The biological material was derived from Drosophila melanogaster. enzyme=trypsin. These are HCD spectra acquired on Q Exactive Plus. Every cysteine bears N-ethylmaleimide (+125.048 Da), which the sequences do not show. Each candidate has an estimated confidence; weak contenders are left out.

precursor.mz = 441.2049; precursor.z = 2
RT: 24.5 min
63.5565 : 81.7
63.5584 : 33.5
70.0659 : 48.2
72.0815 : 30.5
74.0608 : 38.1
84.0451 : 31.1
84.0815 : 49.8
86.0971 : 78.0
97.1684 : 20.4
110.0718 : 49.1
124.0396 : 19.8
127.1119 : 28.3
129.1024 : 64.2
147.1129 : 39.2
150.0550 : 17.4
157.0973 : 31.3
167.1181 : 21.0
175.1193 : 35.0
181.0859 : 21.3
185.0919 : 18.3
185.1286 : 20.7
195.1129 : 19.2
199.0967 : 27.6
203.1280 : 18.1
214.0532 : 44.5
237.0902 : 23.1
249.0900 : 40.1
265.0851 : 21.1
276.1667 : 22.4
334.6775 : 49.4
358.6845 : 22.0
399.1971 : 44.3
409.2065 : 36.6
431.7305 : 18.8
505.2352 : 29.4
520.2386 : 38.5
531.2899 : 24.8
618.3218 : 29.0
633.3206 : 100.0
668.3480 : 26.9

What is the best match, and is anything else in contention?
{"TM[+15.9949]LDETR": "98%"}

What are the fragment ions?
a1 74.06 | Imm-E-H2O 84.05 | Imm-L/I 86.10 | y1 175.12 | b2-CH4SO 185.09 | b2 249.09 | y2 276.17 | precursor-CH4SO^2+ 409.21 | y4 520.24 | y5 633.32